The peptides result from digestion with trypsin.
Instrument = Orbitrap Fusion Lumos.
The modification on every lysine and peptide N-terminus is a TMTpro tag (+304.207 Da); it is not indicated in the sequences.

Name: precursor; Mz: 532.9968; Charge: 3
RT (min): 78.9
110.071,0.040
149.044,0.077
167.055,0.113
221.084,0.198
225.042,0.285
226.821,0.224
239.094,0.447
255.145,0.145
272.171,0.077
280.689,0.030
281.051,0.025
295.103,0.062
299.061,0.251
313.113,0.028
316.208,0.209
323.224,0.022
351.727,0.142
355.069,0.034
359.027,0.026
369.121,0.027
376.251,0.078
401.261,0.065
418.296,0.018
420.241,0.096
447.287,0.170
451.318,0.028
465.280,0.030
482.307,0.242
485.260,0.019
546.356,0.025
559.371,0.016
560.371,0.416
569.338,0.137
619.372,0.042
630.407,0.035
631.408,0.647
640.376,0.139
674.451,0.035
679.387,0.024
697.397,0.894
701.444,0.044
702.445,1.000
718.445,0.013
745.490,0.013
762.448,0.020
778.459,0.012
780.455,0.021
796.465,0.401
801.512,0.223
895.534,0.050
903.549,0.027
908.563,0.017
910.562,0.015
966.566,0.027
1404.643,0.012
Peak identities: 272.171 -> y2 +PR | 482.307 -> y4 +PL | 569.338 -> y5 +S | 640.376 -> y6 +A | 697.397 -> y7 +G | 796.465 -> y8 +V | 895.534 -> y9 +V | 966.566 -> y10 +A | 376.251 -> b1 +A | 447.287 -> b2 +A | 560.371 -> b3 +L | 631.408 -> b4 +A | 702.445 -> b5 +A | 801.512 -> b6 +V | 255.145 -> y2-NH3 | 465.280 -> y4-NH3 | 679.387 -> y7-H2O | 778.459 -> y8-H2O | 674.451 -> a5
Top candidate: AALAAVVGASPLPR, 99%
Monoisotopic mass: 1595.9684 Da
Mass error: +0.1 ppm
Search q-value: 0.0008
Observed mass: 1595.969 Da
Specificity: one end was not made by the enzyme